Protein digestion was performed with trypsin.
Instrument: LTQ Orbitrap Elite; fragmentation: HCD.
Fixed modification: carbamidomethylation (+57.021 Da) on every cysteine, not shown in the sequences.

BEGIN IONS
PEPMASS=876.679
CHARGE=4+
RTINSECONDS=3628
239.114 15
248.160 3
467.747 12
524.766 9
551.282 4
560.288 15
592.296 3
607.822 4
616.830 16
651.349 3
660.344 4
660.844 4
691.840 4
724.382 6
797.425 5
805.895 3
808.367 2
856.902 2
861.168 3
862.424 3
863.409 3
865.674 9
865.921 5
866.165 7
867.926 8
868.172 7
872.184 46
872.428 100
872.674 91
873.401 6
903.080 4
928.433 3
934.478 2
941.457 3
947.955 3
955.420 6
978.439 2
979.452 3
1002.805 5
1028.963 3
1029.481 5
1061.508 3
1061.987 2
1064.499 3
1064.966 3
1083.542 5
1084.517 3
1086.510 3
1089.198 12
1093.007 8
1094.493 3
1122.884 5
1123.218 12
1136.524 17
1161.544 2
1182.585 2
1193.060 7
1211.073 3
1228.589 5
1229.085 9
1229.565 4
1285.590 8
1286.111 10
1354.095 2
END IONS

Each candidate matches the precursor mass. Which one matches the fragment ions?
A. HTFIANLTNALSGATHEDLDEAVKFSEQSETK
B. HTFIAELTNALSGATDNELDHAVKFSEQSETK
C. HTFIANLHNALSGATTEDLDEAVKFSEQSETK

C, HTFIANLHNALSGATTEDLDEAVKFSEQSETK. In terms of matched b and y ions, the counts are 17 for A, 11 for B and 32 for C.

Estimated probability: 99%
Interpreted peaks:
239.114 b2
248.160 y2
467.747 b8++
524.766 b9++
551.282 b10-H2O++
560.288 b10++
592.296 y5
607.822 b11-H2O++
616.830 b11++
651.349 b12-H2O++
660.344 b12++
660.844 b12++ 13C
691.840 y12++
724.382 b14++
797.425 b7
805.895 y14++
808.367 y7
863.409 y15++
872.184 p-H2O++++
872.428 p-NH3++++
872.674 p-NH3++++ 13C
903.080 y25+++
934.478 b8
955.420 y8
978.439 y17++
1028.963 y18++
1061.508 b20++
1064.499 y19++
1083.542 y9
1089.198 y30+++
1093.007 y20++
1122.884 y31+++
1123.218 y31+++ 13C
1136.524 y21++
1161.544 b22++
1182.585 y10
1193.060 y22++
1211.073 b23++
1228.589 y23++
1229.085 y23++ 13C
1285.590 y24++